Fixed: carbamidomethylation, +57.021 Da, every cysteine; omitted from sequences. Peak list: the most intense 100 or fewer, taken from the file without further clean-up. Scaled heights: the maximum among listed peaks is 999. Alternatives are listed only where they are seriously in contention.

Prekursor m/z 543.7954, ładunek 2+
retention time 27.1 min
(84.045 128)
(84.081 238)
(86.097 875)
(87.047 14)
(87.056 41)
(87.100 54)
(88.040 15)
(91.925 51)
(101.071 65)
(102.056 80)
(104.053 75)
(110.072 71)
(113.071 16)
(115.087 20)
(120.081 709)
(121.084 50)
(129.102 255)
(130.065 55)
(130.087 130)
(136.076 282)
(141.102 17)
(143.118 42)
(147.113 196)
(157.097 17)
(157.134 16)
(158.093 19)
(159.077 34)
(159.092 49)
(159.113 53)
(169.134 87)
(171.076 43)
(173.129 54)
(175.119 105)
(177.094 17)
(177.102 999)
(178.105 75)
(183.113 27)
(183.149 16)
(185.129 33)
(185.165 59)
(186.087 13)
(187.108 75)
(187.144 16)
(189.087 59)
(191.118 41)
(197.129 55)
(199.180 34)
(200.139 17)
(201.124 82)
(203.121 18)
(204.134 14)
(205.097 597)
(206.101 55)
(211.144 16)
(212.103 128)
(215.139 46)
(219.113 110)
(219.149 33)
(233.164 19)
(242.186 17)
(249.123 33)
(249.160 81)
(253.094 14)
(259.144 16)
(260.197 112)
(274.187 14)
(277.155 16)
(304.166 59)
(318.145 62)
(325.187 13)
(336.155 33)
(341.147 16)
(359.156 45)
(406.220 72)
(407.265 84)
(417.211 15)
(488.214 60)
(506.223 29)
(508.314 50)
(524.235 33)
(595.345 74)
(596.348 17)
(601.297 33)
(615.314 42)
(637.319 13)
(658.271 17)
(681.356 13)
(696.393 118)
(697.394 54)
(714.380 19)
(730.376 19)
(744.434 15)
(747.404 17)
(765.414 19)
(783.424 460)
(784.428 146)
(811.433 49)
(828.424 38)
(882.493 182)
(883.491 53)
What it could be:
- GFVSTSTFLK | 99%
Monoisotopic mass: 1085.5757 Da | Mass error: +0.5 ppm | Intensity explained: 68% | Cleavages seen: 8 of 9 | Source protein: Phosphate butyryltransferase (ptb1, B5Y8N1) | Precursor neutral mass: 1085.576 Da
Peak assignments: 84.081 is immonium K-NH3, 86.097 is immonium L/I, 87.100 is immonium L/I+i, 120.081 is immonium F, 121.084 is immonium F+i, 129.102 is y1-H2O, 130.087 is y1-NH3, 147.113 is y1, 159.113 is internal VS-CO, 171.076 is internal ST-H2O, 177.102 is a2, 178.105 is a2+i, 187.108 is internal VS, 189.087 is internal ST, 205.097 is b2, 206.101 is b2+i, 242.186 is y2-H2O, 249.123 is internal TF, 260.197 is y2, 304.166 is b3, 318.145 is internal STF-H2O, 336.155 is internal STF, 407.265 is y3, 508.314 is y4, 595.345 is y5, 596.348 is y5+i, 696.393 is y6, 697.394 is y6+i, 765.414 is y7-H2O, 783.424 is y7, 784.428 is y7+i, 882.493 is y8, 883.491 is y8+i

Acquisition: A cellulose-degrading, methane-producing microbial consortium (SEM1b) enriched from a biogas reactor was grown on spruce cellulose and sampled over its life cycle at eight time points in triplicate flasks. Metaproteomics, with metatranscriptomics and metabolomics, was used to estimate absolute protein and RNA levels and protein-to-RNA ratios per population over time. Recorded for this sample: organism: SEM1b microbial consortium (Ruminiclostridium thermocellum, Coprothermobacter proteolyticus, Methanothermobacter thermautotrophicus and others); material: cells from culture; medium: spruce cellulose medium; time: 13 h. Proteolysis was carried out with trypsin. These are HCD spectra acquired on Q Exactive.